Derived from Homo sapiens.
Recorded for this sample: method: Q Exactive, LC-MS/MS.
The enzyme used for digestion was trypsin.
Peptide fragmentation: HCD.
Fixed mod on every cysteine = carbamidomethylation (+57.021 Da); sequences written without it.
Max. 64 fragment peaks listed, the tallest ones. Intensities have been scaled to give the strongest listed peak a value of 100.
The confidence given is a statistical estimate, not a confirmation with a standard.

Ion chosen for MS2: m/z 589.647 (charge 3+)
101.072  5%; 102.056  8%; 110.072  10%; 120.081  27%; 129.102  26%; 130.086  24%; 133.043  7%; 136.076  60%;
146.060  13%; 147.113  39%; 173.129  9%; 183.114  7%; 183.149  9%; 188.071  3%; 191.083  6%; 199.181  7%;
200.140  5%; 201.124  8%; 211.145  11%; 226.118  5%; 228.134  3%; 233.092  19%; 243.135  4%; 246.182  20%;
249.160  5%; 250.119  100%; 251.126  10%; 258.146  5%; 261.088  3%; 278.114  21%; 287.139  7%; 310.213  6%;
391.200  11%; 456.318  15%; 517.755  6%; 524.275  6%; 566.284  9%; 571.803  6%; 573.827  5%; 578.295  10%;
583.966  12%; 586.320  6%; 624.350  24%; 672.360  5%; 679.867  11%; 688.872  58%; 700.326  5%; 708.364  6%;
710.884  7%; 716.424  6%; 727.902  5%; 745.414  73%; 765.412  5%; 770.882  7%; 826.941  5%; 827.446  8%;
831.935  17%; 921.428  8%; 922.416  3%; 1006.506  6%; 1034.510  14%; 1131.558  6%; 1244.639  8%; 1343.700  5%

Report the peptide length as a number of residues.
A total of 15 residues.

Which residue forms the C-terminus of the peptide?
Lysine, symbol K.

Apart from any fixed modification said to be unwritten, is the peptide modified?
No, none to report.

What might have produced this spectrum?
NYLETGRGLCFPLVK
Probability: 99%
Other candidates: n/a

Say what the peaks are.
147.113: y1 +K, 246.182: y2 +V, 456.318: y4 +PL, 573.827: y10²⁺, 624.350: y11²⁺ +T, 688.872: y12²⁺ +E, 745.414: y13²⁺ +L, 826.941: y14²⁺ +Y, 278.114: b2 +NY, 391.200: b3 +L, 129.102: y1-H2O, 130.086: y1-NH3, 679.867: y12-H2O²⁺, 261.088: b2-NH3, 250.119: a2, 583.966: precursor-NH3³⁺, 183.149: int. PL-CO, 211.145: int. PL, 243.135: int. LE, 310.213: int. PLV, 102.056: immonium E, 120.081: immonium F, 133.043: immonium C(cam), 136.076: immonium Y, 827.446: y14²⁺ 13C